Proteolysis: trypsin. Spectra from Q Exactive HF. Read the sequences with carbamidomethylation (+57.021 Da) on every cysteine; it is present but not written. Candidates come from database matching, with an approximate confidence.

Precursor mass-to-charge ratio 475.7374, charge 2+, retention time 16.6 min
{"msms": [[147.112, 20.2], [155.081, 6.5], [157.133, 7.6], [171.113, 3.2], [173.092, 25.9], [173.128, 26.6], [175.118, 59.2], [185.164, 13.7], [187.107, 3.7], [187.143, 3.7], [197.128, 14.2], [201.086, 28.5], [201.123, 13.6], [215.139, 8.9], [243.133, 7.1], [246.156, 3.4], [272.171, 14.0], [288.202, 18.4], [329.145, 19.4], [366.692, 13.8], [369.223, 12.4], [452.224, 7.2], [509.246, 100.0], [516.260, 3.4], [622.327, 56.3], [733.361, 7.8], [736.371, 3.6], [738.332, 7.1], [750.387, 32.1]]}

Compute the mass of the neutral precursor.
949.460 Da, calculated as (m/z − 1.00728) × 2.

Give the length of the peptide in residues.
Its length is 9 residues.

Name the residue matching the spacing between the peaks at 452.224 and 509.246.
The residue mass of glycine (G) is 57.021, which matches the gap of 57.022.

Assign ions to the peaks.
y1 175.12 | y4 452.22 | y5 509.25 | y6 622.33 | y7 750.39 | b2 201.09 | b3 329.15 | y7-NH3 733.36 | a2 173.09 | LG internal 171.11

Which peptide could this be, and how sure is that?
AEQLGGGYR
Confidence: near certain
Competing matches: none found